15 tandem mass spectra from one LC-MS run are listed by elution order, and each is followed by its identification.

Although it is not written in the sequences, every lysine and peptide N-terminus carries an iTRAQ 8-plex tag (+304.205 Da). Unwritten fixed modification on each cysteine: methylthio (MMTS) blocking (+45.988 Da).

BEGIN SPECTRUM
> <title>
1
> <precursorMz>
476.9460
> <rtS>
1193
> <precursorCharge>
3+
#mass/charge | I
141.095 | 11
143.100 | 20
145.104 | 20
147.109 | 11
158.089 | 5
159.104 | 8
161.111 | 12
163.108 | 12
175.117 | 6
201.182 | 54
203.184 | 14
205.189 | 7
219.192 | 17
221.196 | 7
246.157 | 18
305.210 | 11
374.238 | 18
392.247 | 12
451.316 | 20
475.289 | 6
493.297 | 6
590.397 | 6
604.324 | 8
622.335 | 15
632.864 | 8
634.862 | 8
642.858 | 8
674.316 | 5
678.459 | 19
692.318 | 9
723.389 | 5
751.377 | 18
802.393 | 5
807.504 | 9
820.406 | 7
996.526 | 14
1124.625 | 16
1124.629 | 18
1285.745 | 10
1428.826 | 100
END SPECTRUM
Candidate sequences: {"STEEARK": "firm"}
Elemental formula: C46[13C]14H105N17[15N]2O20 | Precursor error: -2.2 ppm | Share of listed intensity explained: 39%
Fragment annotation: 451.316 (y1) | 678.459 (y3) | 807.504 (y4) | 392.247 (b1) | 493.297 (b2) | 622.335 (b3) | 751.377 (b4) | 590.397 (y2-17) | 475.289 (b2-18) | 604.324 (b3-18) | 723.389 (a4) | 1428.826 (precursor)

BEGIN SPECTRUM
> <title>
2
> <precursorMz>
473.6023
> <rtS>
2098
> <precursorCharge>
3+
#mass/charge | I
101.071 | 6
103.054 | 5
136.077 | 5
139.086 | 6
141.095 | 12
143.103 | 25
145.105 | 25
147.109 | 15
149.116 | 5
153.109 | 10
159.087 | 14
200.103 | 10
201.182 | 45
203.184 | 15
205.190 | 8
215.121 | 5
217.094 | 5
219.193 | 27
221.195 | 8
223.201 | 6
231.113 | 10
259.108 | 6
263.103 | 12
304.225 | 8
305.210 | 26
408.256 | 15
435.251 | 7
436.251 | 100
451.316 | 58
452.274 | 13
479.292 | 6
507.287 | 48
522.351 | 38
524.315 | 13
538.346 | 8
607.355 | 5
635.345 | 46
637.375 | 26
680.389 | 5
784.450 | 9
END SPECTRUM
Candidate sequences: {"MAQFDAK": "firm"}
Elemental formula: C49[13C]14H103N15[15N]2O17S | Precursor error: +0.1 ppm | Share of listed intensity explained: 57%
Fragment annotation: 451.316 (y1) | 522.351 (y2) | 637.375 (y3) | 784.450 (y4) | 436.251 (b1) | 507.287 (b2) | 635.345 (b3) | 408.256 (a1) | 479.292 (a2) | 607.355 (a3) | 200.103 (int(AQ)) | 263.103 (int(FD)) | 101.071 (immonium Q) | 305.210 (tag ion)

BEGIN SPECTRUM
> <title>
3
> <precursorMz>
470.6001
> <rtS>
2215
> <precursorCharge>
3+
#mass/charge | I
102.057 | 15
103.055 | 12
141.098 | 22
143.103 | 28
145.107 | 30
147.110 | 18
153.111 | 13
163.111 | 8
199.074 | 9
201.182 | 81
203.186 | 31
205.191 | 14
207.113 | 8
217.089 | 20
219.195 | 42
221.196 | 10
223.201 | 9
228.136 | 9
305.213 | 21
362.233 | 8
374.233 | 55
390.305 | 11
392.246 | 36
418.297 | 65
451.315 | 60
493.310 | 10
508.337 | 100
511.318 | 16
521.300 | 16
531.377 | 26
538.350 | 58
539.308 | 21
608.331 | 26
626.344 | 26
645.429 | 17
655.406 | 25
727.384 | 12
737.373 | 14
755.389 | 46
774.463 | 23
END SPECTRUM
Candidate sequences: {"SFSEFGK": "firm"}
Elemental formula: C51[13C]14H100N14[15N]2O18 | Precursor error: -1.9 ppm | Share of listed intensity explained: 38%
Fragment annotation: 451.315 (y1) | 508.337 (y2) | 655.406 (y3) | 392.246 (b1) | 539.308 (b2) | 626.344 (b3) | 755.389 (b4) | 521.300 (b2-18) | 608.331 (b3-18) | 737.373 (b4-18) | 511.318 (a2) | 305.213 (tag ion)

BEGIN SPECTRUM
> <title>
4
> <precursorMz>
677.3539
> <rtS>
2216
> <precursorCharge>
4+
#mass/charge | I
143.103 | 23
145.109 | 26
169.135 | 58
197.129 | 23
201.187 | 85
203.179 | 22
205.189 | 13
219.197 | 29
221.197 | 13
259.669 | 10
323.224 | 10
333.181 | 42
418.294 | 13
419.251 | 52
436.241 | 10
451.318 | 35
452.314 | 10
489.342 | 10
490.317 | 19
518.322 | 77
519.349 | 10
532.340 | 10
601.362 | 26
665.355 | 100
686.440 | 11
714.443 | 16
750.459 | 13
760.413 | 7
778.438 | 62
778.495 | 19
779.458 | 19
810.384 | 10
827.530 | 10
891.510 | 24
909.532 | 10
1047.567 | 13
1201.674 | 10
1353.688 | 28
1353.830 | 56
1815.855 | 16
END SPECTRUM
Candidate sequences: {"NVM[Oxidation]LLPVGSADDGAHSQNEK": "good"}
Elemental formula: C100[13C]14H188N32[15N]2O39S | Precursor error: -1.4 ppm | Share of listed intensity explained: 43%
Fragment annotation: 451.318 (y1) | 810.384 (y13^2) | 1815.855 (y15) | 419.251 (b1) | 518.322 (b2) | 665.355 (b3) | 778.438 (b4) | 891.510 (b5) | 714.443 (b4-64) | 760.413 (b4-18) | 490.317 (a2) | 1353.688 (precursor^2)

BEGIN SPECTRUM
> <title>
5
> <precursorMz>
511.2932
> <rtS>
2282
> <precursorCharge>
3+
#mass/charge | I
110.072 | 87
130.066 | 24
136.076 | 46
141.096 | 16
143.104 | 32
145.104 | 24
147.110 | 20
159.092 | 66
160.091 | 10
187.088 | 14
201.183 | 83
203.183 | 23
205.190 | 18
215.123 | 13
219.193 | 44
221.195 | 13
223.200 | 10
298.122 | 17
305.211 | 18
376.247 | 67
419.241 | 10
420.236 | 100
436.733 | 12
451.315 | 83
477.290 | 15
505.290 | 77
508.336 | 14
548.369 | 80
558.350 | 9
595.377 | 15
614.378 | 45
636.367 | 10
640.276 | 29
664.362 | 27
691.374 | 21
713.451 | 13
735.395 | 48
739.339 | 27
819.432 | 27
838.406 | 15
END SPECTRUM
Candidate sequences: {"AEWQVYK": "firm"}
Elemental formula: C58[13C]14H110N16[15N]2O18 | Precursor error: -5.1 ppm | Share of listed intensity explained: 36%
Fragment annotation: 451.315 (y1) | 614.378 (y2) | 713.451 (y3) | 376.247 (b1) | 505.290 (b2) | 691.374 (b3) | 819.432 (b4) | 477.290 (a2) | 136.076 (immonium Y) | 159.092 (immonium W) | 305.211 (tag ion)

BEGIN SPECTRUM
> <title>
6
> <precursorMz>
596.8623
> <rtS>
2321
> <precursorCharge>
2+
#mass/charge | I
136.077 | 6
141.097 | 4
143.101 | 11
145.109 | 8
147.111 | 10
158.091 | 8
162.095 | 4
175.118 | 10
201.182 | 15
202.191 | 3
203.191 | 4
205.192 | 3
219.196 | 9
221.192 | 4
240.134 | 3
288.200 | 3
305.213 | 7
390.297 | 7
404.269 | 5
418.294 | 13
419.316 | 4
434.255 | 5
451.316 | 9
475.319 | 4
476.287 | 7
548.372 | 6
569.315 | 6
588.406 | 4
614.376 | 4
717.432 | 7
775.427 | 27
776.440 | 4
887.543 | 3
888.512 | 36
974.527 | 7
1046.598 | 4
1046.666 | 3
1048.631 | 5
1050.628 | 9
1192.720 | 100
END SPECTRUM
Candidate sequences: {"IGLETSLR": "firm"}
Elemental formula: C45[13C]7H93N14[15N]O16 | Precursor error: -2.5 ppm | Share of listed intensity explained: 50%
Fragment annotation: 175.118 (y1) | 288.200 (y2) | 476.287 (y4) | 775.427 (y7) | 418.294 (b1) | 475.319 (b2) | 588.406 (b3) | 717.432 (b4) | 158.091 (y1-17) | 390.297 (a1) | 1192.720 (precursor) | 305.213 (tag ion)

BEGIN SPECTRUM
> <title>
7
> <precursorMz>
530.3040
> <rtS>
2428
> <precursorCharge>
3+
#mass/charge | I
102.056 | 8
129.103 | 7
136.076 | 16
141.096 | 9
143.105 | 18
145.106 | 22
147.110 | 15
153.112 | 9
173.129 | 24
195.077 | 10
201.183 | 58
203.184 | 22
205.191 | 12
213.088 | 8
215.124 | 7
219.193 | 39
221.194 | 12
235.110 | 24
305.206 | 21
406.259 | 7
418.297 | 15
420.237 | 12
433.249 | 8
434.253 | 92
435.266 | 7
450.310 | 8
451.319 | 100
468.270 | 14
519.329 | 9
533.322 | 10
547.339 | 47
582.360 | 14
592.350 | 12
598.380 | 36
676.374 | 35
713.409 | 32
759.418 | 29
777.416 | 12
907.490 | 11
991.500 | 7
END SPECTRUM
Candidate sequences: {"ELETVDFK": "firm"}
Elemental formula: C58[13C]14H117N15[15N]2O22 | Precursor error: -4.3 ppm | Share of listed intensity explained: 46%
Fragment annotation: 451.319 (y1) | 598.380 (y2) | 713.409 (y3) | 434.253 (b1) | 547.339 (b2) | 676.374 (b3) | 777.416 (b4) | 991.500 (b6) | 759.418 (b4-18) | 406.259 (a1)

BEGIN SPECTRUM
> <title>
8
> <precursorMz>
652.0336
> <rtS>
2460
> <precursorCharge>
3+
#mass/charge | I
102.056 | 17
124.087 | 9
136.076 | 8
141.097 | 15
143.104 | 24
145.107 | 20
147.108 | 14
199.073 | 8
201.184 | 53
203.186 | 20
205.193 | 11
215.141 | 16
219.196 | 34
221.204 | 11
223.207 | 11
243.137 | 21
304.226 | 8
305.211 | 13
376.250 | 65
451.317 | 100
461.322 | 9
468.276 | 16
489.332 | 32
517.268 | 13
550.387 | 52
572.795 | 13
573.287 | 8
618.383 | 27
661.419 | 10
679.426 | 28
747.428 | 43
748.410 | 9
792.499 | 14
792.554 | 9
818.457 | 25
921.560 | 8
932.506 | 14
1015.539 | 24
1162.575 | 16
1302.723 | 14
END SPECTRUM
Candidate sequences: {"ALEEANTELEVK": "firm"}
Elemental formula: C71[13C]14H144N20[15N]2O29 | Precursor error: -4.6 ppm | Share of listed intensity explained: 57%
Fragment annotation: 451.317 (y1) | 550.387 (y2) | 679.426 (y3) | 792.499 (y4) | 921.560 (y5) | 376.250 (b1) | 489.332 (b2) | 618.383 (b3) | 747.428 (b4) | 818.457 (b5) | 932.506 (b6) | 1162.575 (b8) | 661.419 (y3-18) | 1015.539 (b7-18) | 102.056 (immonium E) | 305.211 (tag ion)

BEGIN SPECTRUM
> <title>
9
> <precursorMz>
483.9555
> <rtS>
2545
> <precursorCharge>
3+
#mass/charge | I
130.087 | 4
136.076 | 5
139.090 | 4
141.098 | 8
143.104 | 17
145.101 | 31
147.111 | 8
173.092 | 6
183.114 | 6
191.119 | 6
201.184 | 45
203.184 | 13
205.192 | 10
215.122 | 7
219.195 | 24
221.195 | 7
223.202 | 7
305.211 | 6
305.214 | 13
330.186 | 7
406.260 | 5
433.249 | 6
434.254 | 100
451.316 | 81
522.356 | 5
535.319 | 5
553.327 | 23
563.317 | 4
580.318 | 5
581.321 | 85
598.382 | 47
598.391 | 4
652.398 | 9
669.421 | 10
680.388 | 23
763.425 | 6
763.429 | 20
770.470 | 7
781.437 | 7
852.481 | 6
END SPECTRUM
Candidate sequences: {"EFVTAFK": "firm"}
Elemental formula: C55[13C]14H108N14[15N]2O17 | Precursor error: -2.9 ppm | Share of listed intensity explained: 57%
Fragment annotation: 451.316 (y1) | 669.421 (y3) | 770.470 (y4) | 434.254 (b1) | 581.321 (b2) | 680.388 (b3) | 781.437 (b4) | 852.481 (b5) | 563.317 (b2-18) | 763.429 (b4-18) | 406.260 (a1) | 553.327 (a2) | 652.398 (a3) | 173.092 (int(TA)) | 305.211 (tag ion)

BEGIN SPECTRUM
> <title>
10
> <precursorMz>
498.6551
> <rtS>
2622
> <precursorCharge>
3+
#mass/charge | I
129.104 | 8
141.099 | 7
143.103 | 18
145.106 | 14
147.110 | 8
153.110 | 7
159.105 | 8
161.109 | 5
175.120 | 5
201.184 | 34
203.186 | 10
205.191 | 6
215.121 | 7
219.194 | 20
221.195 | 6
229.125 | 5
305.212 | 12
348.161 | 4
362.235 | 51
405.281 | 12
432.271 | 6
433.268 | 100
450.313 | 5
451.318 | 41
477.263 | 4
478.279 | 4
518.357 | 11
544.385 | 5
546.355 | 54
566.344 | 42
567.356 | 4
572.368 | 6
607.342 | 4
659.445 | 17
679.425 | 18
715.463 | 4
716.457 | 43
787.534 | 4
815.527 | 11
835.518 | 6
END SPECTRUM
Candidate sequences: {"QILGVIDK": "firm"}
Elemental formula: C54[13C]14H120N16[15N]2O18 | Precursor error: -0.2 ppm | Share of listed intensity explained: 58%
Fragment annotation: 451.318 (y1) | 566.344 (y2) | 679.425 (y3) | 835.518 (y5) | 433.268 (b1) | 546.355 (b2) | 659.445 (b3) | 716.457 (b4) | 815.527 (b5) | 405.281 (a1) | 518.357 (a2) | 787.534 (a5) | 305.212 (tag ion)

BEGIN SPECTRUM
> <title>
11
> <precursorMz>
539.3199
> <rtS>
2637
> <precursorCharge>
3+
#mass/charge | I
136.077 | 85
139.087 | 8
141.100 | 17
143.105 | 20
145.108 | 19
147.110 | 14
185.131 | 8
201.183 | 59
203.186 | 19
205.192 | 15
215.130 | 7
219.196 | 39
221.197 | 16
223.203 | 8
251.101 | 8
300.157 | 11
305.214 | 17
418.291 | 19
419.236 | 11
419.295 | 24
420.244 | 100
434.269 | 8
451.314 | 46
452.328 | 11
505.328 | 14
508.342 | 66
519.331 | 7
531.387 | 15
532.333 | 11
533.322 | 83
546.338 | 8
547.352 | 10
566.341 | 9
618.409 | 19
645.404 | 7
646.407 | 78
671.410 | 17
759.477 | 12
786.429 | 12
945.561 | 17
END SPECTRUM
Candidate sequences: {"DLILADYGK": "firm"}
Elemental formula: C60[13C]14H122N16[15N]2O21 | Precursor error: -3.9 ppm | Share of listed intensity explained: 59%
Fragment annotation: 451.314 (y1) | 508.342 (y2) | 671.410 (y3) | 786.429 (y4) | 420.244 (b1) | 533.322 (b2) | 646.407 (b3) | 759.477 (b4) | 945.561 (b6) | 505.328 (a2) | 618.409 (a3) | 300.157 (int(LAD)) | 136.077 (immonium Y) | 305.214 (tag ion)

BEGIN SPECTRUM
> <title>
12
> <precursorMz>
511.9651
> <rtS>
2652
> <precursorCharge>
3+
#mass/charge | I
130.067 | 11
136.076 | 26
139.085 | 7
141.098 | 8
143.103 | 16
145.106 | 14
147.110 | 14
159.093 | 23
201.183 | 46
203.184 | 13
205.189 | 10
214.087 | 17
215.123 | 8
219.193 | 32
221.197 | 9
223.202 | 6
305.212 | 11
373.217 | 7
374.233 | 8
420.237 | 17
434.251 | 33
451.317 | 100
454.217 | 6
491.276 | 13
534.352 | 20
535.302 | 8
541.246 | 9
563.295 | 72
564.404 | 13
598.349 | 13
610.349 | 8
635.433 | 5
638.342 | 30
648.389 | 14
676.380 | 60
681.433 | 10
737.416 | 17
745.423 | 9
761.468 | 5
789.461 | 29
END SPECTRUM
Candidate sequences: {"EELLFM[Oxidation]K": "firm"}
Elemental formula: C56[13C]14H116N14[15N]2O19S | Precursor error: +0.1 ppm | Share of listed intensity explained: 49%
Fragment annotation: 451.317 (y1) | 598.349 (y2) | 745.423 (y3) | 373.217 (y3^2) | 434.251 (b1) | 563.295 (b2) | 676.380 (b3) | 789.461 (b4) | 534.352 (y2-64) | 535.302 (a2) | 648.389 (a3) | 761.468 (a4) | 305.212 (tag ion)

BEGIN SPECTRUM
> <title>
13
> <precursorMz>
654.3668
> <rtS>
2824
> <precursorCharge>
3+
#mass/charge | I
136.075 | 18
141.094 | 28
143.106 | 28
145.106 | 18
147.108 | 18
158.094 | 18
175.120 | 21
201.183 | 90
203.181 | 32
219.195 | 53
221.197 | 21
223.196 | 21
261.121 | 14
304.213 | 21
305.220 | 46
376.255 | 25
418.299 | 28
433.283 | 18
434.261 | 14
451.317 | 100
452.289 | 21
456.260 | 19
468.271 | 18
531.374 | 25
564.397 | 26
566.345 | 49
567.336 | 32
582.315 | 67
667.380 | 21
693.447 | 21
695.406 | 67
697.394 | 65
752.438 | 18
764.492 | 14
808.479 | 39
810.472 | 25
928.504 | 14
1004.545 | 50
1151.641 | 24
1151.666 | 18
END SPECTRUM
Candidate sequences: {"YNILGTNAIMDK": "firm"}
Elemental formula: C73[13C]14H145N21[15N]2O25S | Precursor error: -6.5 ppm | Share of listed intensity explained: 37%
Fragment annotation: 451.317 (y1) | 566.345 (y2) | 697.394 (y3) | 810.472 (y4) | 468.271 (b1) | 582.315 (b2) | 695.406 (b3) | 808.479 (b4) | 1151.641 (b8) | 136.075 (immonium Y)

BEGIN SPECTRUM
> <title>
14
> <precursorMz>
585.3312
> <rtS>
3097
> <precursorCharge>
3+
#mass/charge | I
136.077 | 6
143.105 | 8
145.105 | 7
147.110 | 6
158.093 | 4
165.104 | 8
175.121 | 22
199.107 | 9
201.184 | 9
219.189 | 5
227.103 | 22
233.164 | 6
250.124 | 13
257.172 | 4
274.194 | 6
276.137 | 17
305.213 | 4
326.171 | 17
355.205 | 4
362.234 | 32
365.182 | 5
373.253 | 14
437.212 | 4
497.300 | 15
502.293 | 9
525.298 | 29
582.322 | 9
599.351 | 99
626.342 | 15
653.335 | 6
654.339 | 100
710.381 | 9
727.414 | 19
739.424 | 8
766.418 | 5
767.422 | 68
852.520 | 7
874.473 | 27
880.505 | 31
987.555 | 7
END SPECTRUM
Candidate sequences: {"GYELLFQPEVVR": "firm"}
Elemental formula: C75[13C]7H128N19[15N]O22 | Precursor error: +0.0 ppm | Share of listed intensity explained: 83%
Fragment annotation: 175.121 (y1) | 373.253 (y3) | 502.293 (y4) | 599.351 (y5) | 727.414 (y6) | 874.473 (y7) | 987.555 (y8) | 362.234 (b1) | 525.298 (b2) | 654.339 (b3) | 767.422 (b4) | 880.505 (b5) | 158.093 (y1-17) | 582.322 (y5-17) | 710.381 (y6-17) | 355.205 (y6-18^2) | 497.300 (a2) | 626.342 (a3) | 739.424 (a4) | 199.107 (int(PE-28)) | 227.103 (int(PE)) | 326.171 (int(PEV)) | 136.077 (immonium Y) | 305.213 (tag ion)

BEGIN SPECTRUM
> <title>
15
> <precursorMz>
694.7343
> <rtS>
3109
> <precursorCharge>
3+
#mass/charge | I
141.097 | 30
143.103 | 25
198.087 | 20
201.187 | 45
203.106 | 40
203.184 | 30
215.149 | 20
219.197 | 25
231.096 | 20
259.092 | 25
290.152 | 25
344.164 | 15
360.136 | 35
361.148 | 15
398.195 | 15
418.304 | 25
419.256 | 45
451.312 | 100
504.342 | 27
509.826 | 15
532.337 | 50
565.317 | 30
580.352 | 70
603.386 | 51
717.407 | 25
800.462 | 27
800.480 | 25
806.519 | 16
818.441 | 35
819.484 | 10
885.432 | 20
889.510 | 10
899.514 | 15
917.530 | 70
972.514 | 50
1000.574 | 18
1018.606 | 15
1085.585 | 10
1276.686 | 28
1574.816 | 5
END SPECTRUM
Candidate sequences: {"NLANTVTEEILEK": "firm"}
Elemental formula: C77[13C]14H156N22[15N]2O30 | Precursor error: -0.9 ppm | Share of listed intensity explained: 53%
Fragment annotation: 451.312 (y1) | 580.352 (y2) | 806.519 (y4) | 419.256 (b1) | 532.337 (b2) | 603.386 (b3) | 717.407 (b4) | 917.530 (b6) | 1276.686 (b9) | 800.462 (b5-18) | 899.514 (b6-18) | 1000.574 (b7-18) | 504.342 (a2) | 231.096 (int(TE)) | 259.092 (int(EE)) | 360.136 (int(TEE))

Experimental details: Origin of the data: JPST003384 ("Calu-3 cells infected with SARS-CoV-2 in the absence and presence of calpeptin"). Sampled organism(s): Homo sapiens. The sample: strain: Calu-3; material: cells. enzyme=trypsin. Run on TripleTOF 5600.